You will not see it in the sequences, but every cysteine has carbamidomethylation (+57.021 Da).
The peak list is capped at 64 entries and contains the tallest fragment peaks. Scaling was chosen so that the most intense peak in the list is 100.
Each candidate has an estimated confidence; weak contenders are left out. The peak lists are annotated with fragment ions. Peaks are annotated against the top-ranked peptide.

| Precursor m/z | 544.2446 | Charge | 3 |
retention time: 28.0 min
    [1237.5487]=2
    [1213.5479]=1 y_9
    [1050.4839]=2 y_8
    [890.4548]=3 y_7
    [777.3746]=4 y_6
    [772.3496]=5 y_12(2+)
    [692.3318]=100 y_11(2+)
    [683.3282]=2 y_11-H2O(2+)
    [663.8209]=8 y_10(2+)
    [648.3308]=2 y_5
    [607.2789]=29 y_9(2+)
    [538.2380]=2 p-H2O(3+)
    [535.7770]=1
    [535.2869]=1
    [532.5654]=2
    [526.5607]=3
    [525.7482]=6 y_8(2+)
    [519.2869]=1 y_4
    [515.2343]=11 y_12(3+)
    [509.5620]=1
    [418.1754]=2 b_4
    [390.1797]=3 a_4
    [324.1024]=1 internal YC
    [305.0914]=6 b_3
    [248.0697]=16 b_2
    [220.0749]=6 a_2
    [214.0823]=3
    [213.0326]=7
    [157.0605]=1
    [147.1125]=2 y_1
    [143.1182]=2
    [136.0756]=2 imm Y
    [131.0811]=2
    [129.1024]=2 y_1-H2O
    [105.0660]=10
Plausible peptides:
  SCGIYCLEERTDK (almost certain)
PTMs: only the fixed ones
Monoisotopic mass: 1629.7127 Da
Precursor mass error: -0.4 ppm
Matched intensity: 86%
Neutral mass: 1629.712 Da

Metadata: Experimental condition: run type: standard. Fragmentation used: HCD. Material: synthetic peptides.